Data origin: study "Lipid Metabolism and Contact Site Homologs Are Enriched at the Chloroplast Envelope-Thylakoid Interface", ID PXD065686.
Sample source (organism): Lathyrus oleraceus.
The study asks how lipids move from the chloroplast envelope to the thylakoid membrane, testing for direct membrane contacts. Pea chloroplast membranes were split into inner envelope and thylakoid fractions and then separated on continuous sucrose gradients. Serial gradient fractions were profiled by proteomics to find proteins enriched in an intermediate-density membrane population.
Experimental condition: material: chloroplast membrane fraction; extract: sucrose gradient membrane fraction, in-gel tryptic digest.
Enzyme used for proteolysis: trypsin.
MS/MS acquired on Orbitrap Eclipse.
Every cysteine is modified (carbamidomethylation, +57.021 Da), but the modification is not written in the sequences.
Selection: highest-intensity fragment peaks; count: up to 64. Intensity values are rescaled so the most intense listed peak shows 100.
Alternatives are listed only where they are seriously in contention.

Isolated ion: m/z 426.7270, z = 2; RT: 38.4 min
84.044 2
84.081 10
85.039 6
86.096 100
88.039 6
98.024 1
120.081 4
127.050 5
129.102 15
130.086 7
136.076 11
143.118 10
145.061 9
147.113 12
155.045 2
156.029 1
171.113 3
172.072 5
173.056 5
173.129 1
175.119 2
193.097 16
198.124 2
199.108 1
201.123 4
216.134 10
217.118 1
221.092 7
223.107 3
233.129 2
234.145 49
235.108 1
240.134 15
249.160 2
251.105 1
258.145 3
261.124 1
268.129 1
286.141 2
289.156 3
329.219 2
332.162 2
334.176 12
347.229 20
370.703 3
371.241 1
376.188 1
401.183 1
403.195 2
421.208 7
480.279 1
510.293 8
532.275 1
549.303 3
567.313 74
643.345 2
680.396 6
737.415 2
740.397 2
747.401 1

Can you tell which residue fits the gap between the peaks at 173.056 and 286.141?
Here the gap is 113.085, a match for leucine or isoleucine (L/I) with its residue mass of 113.084.

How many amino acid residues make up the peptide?
A total of 8 residues.

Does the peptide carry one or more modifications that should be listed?
No.

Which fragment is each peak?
{"147.113": "y1 +K", "234.145": "y2 +S", "347.229": "y3 +L", "510.293": "y4 +Y", "567.313": "y5 +G", "680.396": "y6 +I", "737.415": "y7 +G", "173.056": "b2 +DG", "286.141": "b3 +I", "129.102": "y1-H2O", "130.086": "y1-NH3", "216.134": "y2-H2O", "217.118": "y2-NH3", "329.219": "y3-H2O", "549.303": "y5-H2O", "155.045": "b2-H2O", "268.129": "b3-H2O", "88.039": "a1", "145.061": "a2", "258.145": "a3", "143.118": "int. GI-CO", "171.113": "int. GI", "173.129": "int. LS-CO", "193.097": "int. GY-CO", "201.123": "int. LS", "221.092": "int. GY", "334.176": "int. IGY", "421.208": "int. GYLS", "84.081": "imm(K-NH3)", "86.096": "imm(L/I)", "136.076": "imm(Y)"}

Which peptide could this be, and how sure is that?
DGIGYLSK
Posterior probability: 0.99

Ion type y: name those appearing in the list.
y1, y2, y3, y4, y5, y6 and y7.

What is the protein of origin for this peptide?
Protein root UVB sensitive 1 (KIW84_024254, A0A9D5B7H6, Pisum sativum), residues 253 to 260; number of other genes with the same peptide: 2.

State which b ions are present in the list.
b2 and b3.

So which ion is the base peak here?
m/z 86.096 corresponds to imm(L/I), i.e. the immonium ion of leucine or isoleucine.